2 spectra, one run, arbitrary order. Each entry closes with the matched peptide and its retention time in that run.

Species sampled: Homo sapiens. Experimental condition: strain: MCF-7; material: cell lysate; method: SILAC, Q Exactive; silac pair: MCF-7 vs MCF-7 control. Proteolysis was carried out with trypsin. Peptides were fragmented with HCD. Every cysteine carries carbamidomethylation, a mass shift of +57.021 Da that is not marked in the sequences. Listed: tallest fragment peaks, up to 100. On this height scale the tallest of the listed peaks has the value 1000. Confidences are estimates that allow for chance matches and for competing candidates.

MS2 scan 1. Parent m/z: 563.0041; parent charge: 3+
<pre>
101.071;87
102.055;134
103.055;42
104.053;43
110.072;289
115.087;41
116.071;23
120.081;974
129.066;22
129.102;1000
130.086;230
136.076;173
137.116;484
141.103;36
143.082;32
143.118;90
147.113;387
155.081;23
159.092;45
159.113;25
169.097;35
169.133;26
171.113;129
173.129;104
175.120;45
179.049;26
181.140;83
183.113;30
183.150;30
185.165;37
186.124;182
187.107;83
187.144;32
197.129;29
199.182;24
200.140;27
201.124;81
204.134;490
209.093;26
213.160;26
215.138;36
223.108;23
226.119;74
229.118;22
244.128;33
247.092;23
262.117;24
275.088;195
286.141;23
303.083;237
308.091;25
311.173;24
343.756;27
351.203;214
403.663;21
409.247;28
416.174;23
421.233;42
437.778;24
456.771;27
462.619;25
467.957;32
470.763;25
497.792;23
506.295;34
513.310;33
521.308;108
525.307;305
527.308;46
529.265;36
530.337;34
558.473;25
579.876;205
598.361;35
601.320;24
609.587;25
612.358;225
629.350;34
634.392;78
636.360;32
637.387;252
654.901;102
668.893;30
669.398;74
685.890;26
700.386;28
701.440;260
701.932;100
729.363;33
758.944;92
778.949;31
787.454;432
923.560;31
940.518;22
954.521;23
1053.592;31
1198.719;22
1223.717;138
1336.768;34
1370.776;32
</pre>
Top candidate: IGDKDVGRIVIGLFGK (prob. 99%)
Peak annotations: 120.081 -> immonium F, 129.102 -> y1-H2O, 130.086 -> y1-NH3, 143.118 -> a2, 147.113 -> y1, 171.113 -> b2, 185.165 -> IV-CO internal, 186.124 -> y2-H2O, 187.107 -> y2-NH3, 204.134 -> y2, 213.160 -> IV internal, 244.128 -> DK internal, 286.141 -> b3, 351.203 -> y3, 421.233 -> b8++, 467.957 -> y13+++, 521.308 -> y5, 525.307 -> y15+++, 527.308 -> b10++, 529.265 -> b5, 530.337 -> y10++, 579.876 -> y11++, 612.358 -> b12++, 634.392 -> y6, 637.387 -> y12++, 668.893 -> b13++, 701.440 -> y13++, 758.944 -> y14++, 778.949 -> y15-NH3++, 787.454 -> y15++, 954.521 -> b9, 1053.592 -> b10, 1223.717 -> b12, 1336.768 -> b13
Recorded at 60.7 min

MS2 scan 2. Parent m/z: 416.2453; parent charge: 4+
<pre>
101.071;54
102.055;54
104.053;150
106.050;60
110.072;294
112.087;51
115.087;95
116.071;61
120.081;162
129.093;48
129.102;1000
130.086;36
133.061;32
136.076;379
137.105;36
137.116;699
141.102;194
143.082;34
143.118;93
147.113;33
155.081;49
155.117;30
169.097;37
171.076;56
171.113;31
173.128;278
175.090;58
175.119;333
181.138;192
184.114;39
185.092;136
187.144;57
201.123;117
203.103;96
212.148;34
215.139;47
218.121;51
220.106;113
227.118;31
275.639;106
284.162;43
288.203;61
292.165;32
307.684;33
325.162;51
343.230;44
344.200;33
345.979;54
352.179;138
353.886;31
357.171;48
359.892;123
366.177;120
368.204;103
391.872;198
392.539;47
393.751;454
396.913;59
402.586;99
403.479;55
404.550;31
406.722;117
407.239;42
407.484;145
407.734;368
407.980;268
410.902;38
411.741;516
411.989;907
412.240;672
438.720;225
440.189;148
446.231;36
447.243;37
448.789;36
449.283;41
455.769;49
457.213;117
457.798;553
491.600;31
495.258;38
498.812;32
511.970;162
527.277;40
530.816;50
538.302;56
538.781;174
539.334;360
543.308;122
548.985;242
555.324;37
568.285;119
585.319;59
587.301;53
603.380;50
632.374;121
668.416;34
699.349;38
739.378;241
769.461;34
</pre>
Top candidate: QGRDKYKTLRQIR (prob. 99%)
Peak annotations: 101.071 -> a1, 112.087 -> immonium R-NH3, 136.076 -> immonium Y, 175.119 -> y1, 220.106 -> b4-H2O++, 288.203 -> y2, 325.162 -> b3-NH3, 343.230 -> y5++, 359.892 -> y8+++, 366.177 -> b6-NH3++, 393.751 -> y6++, 402.586 -> y9+++, 411.741 -> prec-H2O++++, 411.989 -> prec-NH3++++, 412.240 -> prec-NH3++++ M+1, 440.189 -> b4-NH3, 448.789 -> y7-H2O++, 449.283 -> y7-NH3++, 457.213 -> b4, 457.798 -> y7++, 511.970 -> y12+++, 530.816 -> y8-NH3++, 539.334 -> y8++, 568.285 -> b5-NH3, 585.319 -> b5, 603.380 -> y9++, 668.416 -> y5-NH3, 769.461 -> y6-NH3
Recorded at 19.4 min